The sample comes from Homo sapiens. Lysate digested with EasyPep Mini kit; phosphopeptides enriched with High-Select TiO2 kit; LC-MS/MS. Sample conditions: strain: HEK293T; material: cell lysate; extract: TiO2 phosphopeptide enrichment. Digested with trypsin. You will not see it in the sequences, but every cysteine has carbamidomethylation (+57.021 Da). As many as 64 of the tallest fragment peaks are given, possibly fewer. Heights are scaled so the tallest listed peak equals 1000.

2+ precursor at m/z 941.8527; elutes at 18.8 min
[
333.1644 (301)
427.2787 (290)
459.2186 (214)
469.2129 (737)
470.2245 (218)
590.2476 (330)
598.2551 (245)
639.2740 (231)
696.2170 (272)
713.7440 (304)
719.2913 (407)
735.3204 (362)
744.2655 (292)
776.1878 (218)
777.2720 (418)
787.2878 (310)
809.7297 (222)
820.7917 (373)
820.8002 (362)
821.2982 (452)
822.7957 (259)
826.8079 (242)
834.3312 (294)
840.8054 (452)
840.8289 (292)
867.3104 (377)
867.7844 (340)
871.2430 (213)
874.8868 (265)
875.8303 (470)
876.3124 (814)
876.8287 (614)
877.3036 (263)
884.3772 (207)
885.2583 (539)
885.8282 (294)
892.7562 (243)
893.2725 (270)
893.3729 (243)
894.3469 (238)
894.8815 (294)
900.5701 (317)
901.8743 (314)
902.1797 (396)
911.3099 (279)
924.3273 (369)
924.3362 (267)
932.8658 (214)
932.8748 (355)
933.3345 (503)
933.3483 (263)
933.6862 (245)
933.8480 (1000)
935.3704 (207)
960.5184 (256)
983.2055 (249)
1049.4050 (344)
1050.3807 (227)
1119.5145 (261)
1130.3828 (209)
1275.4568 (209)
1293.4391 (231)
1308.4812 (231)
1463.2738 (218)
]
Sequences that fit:
  LESEMEDAY(+79.97)HEHQAN	0.99
Modifications: phosphorylation on Y9
Calculated monoisotopic mass: 1881.6877 Da
Precursor error: +1.7 ppm
Intensity explained: 31%
Bonds covered: 9 of 14
Protein's organism: Homo sapiens
Measured neutral mass: 1881.691 Da
Peptide ends: one end was not made by the enzyme
Ions assigned: {"469.2129": "y4", "598.2551": "y5", "735.3204": "y6", "1293.4391": "y10", "777.2720": "y12++", "820.7917": "y13++", "590.2476": "b5", "719.2913": "b6", "834.3312": "b7", "875.8303": "b14++", "1275.4568": "y10-H2O", "876.3124": "y14-H2O++", "1130.3828": "b9-H2O", "867.3104": "b14-NH3++", "933.3345": "p-NH3++", "821.2982": "y13++ 13C"}